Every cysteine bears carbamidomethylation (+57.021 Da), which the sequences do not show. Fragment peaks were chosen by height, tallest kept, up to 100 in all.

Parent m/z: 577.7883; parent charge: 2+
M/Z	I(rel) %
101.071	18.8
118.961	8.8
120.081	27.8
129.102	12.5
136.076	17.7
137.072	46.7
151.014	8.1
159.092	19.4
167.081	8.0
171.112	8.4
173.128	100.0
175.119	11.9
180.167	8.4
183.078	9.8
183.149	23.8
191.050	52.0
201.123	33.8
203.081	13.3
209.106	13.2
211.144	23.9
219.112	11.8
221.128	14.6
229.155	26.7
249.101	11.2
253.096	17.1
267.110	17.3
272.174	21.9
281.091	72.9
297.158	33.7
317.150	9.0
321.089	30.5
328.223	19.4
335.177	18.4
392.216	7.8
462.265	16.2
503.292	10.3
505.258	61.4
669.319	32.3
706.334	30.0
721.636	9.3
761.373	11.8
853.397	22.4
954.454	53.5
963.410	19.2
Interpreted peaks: 175.12 = y1, 462.27 = y4, 706.33 = y6, 853.40 = y7, 954.45 = y8, 201.12 = b2, 173.13 = a2, 120.08 = immonium F
First choice: TVTFEDLSSR
Est. probability: 0.99
Mods: none
Calculated monoisotopic mass: 1153.5615 Da
Backbone bonds with an ion: 5 of 9
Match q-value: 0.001
From protein: Phospho-2-dehydro-3-deoxyheptonate aldolase (LOC112291063, A0A2K1JHV8)
Residues: 519-528
Protein's organism: Physcomitrium patens

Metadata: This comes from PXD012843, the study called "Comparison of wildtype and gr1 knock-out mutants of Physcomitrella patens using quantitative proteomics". Organism of origin: Physcomitrium patens. Sample conditions: material: protonema; treatment: high light; time: 1 h; mixed genotypes: wild type background (plastid roGFP2 sensor line) and gr1 knockout. Protein digestion was performed with trypsin. Instrument: Q Exactive, HCD.